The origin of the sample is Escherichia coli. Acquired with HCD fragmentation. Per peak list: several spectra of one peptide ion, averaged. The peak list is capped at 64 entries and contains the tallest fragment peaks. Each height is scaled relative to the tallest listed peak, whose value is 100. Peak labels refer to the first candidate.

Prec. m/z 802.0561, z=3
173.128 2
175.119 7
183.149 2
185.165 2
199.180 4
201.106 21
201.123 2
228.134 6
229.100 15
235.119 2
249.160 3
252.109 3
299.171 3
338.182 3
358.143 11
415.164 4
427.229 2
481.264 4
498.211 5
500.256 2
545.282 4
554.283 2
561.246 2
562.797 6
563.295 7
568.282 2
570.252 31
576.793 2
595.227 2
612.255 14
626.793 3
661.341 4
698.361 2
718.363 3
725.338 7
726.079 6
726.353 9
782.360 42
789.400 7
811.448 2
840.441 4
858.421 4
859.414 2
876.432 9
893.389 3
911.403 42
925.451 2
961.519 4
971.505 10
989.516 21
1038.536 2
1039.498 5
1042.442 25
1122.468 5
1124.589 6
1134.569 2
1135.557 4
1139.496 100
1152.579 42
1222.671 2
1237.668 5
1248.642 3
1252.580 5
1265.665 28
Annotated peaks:
175.12,y1 +R
338.18,y2 +Y
498.21,y3 +C[Carbamidomethyl]
612.26,y4 +N
725.34,y5 +L
782.36,y6 +G
911.40,y7 +E
1042.44,y8 +M
1139.50,y9 +P
570.25,y9(2+)
1252.58,y10 +L
626.79,y10(2+)
726.35,y19(3+)
228.13,b2 +LN
299.17,b3 +A
427.23,b4 +Q
661.34,b6 +PH
718.36,b7 +G
789.40,b8 +A
876.43,b9 +S
989.52,b10 +L
1152.58,b11 +Y
576.79,b11(2+)
1265.67,b12 +L
595.23,y4-17
893.39,y7-18
1122.47,y9-17
561.25,y9-18(2+)
858.42,b9-18
971.51,b10-18
1134.57,b11-18
1135.56,b11-17
568.28,b11-17(2+)
1248.64,b12-17
961.52,a10
1124.59,a11
1237.67,a12
173.13,internal SL-28
201.11,internal PM-28
201.12,internal SL
229.10,internal PM
235.12,internal PH
358.14,internal PME
415.16,internal PMEG
563.30,internal PHGASL
859.41,b9-18 iso1
Sequence: LNAQPHGASLYLPMEGLNC[Carbamidomethyl]YR
Probability correct: 99%
Elemental formula: C105H162N30O31S2 | Explained intensity: 91% | Source protein: Aromatic-amino-acid aminotransferase (tyrB, P04693) | Protein positions: 56-76 | Stretches of unproven order: L1-N2, P5-H6